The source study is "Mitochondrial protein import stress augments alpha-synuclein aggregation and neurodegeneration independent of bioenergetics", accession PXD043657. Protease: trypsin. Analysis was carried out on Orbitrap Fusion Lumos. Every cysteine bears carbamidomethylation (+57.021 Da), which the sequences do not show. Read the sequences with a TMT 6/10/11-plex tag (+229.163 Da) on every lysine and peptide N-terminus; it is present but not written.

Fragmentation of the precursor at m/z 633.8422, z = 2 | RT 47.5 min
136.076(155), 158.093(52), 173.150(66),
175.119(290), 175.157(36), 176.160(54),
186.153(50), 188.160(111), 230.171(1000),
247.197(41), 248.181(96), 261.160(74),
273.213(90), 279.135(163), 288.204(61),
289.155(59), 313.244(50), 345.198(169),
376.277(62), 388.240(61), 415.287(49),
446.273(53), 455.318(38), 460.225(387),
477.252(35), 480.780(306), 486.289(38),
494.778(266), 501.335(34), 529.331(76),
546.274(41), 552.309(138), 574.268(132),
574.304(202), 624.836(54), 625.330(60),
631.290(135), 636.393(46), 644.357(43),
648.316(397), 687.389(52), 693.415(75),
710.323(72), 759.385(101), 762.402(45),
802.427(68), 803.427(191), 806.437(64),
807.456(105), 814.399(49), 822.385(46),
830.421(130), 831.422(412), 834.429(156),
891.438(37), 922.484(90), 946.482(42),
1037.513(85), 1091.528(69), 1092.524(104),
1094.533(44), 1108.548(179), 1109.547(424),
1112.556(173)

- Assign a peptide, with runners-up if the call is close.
  #1 DDNGKPY, 95%

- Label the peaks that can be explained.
  136.08 -> Y immonium | 230.17 -> cleaved tag | 279.14 -> y2 | 345.20 -> b1 | 460.23 -> b2 | 494.78 -> b5^2 | 529.33 -> internal NGK | 546.27 -> a3 | 574.27 -> b3 | 624.84 -> precursor-H2O^2 | 625.33 -> precursor-NH3^2 | 631.29 -> b4 | 636.39 -> y3 | 644.36 -> internal DNGK | 693.42 -> y4 | 807.46 -> y5 | 922.48 -> y6